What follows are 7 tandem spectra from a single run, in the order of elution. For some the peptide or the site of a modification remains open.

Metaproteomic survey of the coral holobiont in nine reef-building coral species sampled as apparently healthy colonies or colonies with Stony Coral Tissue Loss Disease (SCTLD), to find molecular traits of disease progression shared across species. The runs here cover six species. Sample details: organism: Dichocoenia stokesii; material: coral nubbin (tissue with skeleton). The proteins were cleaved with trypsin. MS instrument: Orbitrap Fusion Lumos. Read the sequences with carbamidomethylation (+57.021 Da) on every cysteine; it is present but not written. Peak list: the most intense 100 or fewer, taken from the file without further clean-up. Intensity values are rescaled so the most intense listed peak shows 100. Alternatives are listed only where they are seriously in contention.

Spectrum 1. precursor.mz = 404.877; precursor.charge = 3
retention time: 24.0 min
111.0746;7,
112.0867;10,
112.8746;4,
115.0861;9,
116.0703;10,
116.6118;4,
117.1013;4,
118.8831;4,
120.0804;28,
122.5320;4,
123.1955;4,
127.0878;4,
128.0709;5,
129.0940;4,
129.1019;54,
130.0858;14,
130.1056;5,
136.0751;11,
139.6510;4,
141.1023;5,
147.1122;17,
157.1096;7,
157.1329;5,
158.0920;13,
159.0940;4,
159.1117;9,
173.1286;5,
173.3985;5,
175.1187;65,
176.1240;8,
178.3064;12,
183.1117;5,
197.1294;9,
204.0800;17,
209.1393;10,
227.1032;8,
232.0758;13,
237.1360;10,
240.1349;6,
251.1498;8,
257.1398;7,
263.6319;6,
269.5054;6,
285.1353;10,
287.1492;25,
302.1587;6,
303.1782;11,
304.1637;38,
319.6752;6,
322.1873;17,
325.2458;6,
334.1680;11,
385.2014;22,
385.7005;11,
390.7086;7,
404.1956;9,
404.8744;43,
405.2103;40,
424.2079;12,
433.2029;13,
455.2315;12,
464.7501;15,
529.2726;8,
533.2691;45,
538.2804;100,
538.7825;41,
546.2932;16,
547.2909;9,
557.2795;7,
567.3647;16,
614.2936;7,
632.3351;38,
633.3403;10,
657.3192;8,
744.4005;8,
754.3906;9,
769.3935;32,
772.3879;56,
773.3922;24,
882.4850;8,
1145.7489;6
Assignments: -
Peptide matches: unassigned
Precursor neutral mass: 1211.609 Da

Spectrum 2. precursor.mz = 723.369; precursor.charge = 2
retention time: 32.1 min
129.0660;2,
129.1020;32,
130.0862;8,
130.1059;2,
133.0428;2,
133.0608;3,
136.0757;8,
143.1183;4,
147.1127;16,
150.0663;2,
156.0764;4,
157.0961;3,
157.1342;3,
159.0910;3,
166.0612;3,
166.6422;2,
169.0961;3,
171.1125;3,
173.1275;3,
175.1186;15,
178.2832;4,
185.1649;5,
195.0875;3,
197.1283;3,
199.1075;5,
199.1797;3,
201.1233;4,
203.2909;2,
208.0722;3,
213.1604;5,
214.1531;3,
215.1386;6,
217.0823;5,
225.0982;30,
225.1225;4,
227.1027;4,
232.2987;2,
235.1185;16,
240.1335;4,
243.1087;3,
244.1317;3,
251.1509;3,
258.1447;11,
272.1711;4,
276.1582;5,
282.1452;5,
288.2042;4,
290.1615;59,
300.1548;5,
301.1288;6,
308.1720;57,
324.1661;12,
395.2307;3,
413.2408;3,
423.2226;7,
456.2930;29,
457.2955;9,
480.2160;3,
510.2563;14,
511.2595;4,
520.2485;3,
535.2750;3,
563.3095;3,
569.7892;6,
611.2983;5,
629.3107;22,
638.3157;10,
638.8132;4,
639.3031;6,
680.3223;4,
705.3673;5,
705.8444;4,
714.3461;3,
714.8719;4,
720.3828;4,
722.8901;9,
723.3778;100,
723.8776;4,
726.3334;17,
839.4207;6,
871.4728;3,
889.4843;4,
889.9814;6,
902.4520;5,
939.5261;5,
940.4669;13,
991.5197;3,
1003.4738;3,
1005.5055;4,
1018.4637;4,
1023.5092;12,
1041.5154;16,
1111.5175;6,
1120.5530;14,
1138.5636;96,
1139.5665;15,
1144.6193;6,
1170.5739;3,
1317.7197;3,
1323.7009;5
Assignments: -
Peptide matches: no reliable match
Precursor neutral mass: 1444.723 Da

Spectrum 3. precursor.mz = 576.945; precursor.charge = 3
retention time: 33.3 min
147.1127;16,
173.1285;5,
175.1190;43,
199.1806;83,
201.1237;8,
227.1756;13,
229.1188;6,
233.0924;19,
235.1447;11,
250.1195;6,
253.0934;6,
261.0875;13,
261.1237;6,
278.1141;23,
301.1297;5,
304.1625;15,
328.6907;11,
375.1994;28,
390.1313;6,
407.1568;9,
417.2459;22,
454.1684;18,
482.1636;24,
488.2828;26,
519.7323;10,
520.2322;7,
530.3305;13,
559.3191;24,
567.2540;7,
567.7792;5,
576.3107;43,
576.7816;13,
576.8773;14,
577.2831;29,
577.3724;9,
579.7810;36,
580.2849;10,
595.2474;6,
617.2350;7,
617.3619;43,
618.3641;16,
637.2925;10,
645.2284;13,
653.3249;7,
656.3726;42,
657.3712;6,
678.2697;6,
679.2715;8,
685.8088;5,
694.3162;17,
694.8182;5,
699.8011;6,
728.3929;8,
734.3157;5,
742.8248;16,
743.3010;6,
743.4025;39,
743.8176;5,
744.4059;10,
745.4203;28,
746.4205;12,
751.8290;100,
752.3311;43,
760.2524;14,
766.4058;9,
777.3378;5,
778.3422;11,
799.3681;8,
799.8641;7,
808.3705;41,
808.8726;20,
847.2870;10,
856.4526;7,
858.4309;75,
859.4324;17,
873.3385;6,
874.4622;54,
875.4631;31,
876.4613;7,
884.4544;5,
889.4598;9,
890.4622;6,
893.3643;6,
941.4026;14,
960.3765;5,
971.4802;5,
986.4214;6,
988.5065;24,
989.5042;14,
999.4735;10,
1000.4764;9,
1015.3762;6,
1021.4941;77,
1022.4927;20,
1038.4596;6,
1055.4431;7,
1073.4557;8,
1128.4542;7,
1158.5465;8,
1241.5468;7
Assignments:
mz,ion
175.1190,y1 +R
304.1625,y2 +E
375.1994,y3 +A
488.2828,y4 +I
559.3191,y5 +A
656.3726,y6 +P
328.6907,y6^2
743.4025,y7 +S
858.4309,y8 +D
1021.4941,y9 +Y
1158.5465,y10 +H
579.7810,y10^2
637.2925,y11^2 +N(+0.98)
694.3162,y12^2 +N
751.8290,y13^2 +D
808.3705,y14^2 +I
227.1756,b2 +LI
986.4214,b8
1073.4557,b9 +S
1241.5468,b11 +PA
685.8088,y12-17^2
742.8248,y13-18^2
799.3681,y14-18^2
1055.4431,b9-18
199.1806,a2
201.1237,internal ID-28
229.1188,internal ID
253.0934,internal N(+0.98)H
301.1297,internal HY
482.1636,internal DNN(+0.98)H
580.2849,y10^2 M+1
657.3712,y6 M+1
694.8182,y12^2 M+1
744.4059,y7 M+1
752.3311,y13^2 M+1
799.8641,y14-18^2 M+1
808.8726,y14^2 M+1
859.4324,y8 M+1
1022.4927,y9 M+1
Peptide matches: {"LIDNN(+0.98)HYDSPAIAER": "strong", "LIDN(+0.98)NHYDSPAIAER": "very weak"}
The peaks do not settle the modification site.
Precursor neutral mass: 1727.813 Da

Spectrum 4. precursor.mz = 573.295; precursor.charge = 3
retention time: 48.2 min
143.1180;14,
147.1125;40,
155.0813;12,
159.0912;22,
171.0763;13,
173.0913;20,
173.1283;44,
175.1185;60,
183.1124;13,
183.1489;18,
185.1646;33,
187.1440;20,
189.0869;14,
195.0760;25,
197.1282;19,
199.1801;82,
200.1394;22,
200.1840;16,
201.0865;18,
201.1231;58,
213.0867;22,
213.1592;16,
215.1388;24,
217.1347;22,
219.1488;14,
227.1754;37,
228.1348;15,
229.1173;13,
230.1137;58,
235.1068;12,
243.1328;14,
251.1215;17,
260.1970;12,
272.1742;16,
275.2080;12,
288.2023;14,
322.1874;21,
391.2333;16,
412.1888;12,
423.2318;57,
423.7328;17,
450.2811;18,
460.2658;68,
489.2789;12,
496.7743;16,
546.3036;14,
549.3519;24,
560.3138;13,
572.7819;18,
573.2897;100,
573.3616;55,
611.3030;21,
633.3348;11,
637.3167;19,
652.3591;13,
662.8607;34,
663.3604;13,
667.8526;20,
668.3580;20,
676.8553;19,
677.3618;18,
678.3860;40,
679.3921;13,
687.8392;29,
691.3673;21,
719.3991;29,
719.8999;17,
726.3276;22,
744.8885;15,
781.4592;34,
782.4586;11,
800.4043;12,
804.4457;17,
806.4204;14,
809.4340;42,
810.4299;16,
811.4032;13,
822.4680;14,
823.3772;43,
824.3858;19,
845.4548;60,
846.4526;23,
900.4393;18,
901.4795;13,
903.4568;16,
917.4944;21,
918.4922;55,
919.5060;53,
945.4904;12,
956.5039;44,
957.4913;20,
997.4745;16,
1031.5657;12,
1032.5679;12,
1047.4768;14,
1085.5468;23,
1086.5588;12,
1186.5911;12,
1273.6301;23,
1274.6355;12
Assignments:
mz,ion
147.1125,y1 +K
450.2811,y3 +FR
549.3519,y4 +V
678.3860,y5 +E
809.4340,y6 +M
956.5039,y7 +F
1085.5468,y8 +E
1186.5911,y9 +T
1273.6301,y10 +S
637.3167,y10^2
687.8392,y11^2 +T
230.1137,b2 +TQ
217.1347,y3-17^2
213.0867,b2-17
679.3921,y5 M+1
810.4299,y6 M+1
1086.5588,y8 M+1
1274.6355,y10 M+1
Peptide matches: {"TQLTSTEFMEVFRK selected as M+1": "very strong"}
Precursor neutral mass: 1716.863 Da (M+1 peak)

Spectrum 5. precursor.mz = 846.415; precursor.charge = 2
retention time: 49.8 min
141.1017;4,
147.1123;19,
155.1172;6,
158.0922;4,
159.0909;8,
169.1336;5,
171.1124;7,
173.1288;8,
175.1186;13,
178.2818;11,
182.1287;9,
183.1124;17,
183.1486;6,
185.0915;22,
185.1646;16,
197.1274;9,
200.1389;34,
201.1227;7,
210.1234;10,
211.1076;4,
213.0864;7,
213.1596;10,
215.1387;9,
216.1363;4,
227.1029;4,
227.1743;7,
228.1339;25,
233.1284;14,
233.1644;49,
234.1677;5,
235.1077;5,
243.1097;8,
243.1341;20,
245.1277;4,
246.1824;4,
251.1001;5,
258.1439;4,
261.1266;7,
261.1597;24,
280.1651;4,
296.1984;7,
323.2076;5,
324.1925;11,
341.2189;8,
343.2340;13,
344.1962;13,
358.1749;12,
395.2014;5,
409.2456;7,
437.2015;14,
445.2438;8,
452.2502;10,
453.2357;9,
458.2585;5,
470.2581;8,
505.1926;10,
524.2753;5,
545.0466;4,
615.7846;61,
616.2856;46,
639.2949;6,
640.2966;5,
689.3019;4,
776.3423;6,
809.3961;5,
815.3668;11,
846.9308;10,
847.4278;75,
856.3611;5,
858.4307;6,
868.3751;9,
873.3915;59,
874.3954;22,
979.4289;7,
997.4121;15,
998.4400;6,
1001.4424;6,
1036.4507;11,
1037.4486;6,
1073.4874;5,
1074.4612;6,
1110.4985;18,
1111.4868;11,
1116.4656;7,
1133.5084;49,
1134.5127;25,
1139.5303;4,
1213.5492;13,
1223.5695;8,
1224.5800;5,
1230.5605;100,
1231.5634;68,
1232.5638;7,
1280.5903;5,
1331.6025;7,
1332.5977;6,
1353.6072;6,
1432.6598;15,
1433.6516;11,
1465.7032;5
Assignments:
mz,ion
175.1186,y1 +R
395.2014,y3 +YG
689.3019,y5 +YM
776.3423,y6 +S
873.3915,y7 +P
437.2015,y7^2
1036.4507,y8 +Y
1133.5084,y9 +P
1230.5605,y10 +P
615.7846,y10^2
1331.6025,y11 +T
261.1597,b2 +FI
158.0922,y1-17
856.3611,y7-17
1116.4656,y9-17
1213.5492,y10-17
233.1644,a2
358.1749,internal PPY
409.2456,internal IPTP
234.1677,a2 M+1
616.2856,y10^2 M+1
874.3954,y7 M+1
1037.4486,y8 M+1
1134.5127,y9 M+1
1231.5634,y10 M+1
1232.5638,y10 M+2
1332.5977,y11 M+1
Peptide matches: {"FIPTPPYPSYMYGR selected as M+3": "very strong"}
Precursor neutral mass: 1690.815 Da (M+3 peak)

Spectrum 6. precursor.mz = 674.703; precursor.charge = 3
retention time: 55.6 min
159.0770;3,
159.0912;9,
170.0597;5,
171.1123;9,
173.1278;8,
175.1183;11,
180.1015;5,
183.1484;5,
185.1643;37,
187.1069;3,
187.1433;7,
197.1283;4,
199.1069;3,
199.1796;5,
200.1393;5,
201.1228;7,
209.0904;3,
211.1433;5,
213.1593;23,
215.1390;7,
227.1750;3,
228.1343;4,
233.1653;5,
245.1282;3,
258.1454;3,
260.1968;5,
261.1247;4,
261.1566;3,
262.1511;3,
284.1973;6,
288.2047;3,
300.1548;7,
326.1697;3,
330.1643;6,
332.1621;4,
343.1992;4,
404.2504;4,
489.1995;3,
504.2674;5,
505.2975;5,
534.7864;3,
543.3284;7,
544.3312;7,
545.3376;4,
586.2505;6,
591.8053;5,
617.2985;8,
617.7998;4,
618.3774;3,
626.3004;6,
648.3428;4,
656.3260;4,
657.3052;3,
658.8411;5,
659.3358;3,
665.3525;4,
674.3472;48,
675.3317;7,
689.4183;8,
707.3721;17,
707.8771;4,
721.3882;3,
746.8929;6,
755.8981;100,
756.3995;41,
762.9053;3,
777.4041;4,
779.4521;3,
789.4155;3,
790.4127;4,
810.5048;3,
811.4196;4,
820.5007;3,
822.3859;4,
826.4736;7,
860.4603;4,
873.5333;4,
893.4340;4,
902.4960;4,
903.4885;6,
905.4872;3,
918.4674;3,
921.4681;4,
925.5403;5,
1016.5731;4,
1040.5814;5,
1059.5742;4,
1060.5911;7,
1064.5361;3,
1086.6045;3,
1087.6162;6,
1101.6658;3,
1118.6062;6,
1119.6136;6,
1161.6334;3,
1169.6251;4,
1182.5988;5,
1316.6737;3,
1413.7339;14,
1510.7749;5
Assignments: -
Peptide matches: unassigned
Precursor neutral mass: 2021.087 Da

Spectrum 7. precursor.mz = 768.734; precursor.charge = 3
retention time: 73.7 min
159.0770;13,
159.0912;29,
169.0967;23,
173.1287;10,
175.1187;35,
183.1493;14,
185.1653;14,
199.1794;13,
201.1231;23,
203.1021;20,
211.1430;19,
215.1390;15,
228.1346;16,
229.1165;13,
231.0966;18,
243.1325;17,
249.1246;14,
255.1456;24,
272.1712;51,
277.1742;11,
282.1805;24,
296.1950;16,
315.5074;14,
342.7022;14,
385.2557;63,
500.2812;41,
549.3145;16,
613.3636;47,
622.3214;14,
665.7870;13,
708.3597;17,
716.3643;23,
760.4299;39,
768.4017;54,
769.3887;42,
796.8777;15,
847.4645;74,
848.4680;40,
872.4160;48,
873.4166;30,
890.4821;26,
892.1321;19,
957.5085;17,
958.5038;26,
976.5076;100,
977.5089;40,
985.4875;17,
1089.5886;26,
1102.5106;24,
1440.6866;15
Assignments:
mz,ion
175.1187,y1 +R
272.1712,y2 +P
385.2557,y3 +L
500.2812,y4 +D
613.3636,y5 +L
760.4299,y6 +F
847.4645,y7 +S
976.5076,y8 +E
1089.5886,y9 +I
243.1325,b2 +VE(+14.02)
716.3643,b7
1102.5106,b11
255.1456,y2-17
958.5038,y8-18
215.1390,a2
159.0770,internal TG
169.0967,internal PA
183.1493,internal LP-28
201.1231,internal DL-28
211.1430,internal LP
229.1165,internal DL
848.4680,y7 M+1
977.5089,y8 M+1
Peptide matches: {"VE(+14.02)PATGFVDGDLIESFLDLPR": "weak", "VEPATGFVDGD(+14.02)LIESFLDLPR": "very weak", "VEPATGFVD(+14.02)GDLIESFLDLPR": "very weak"}
The peaks do not settle the modification site.
Precursor neutral mass: 2303.180 Da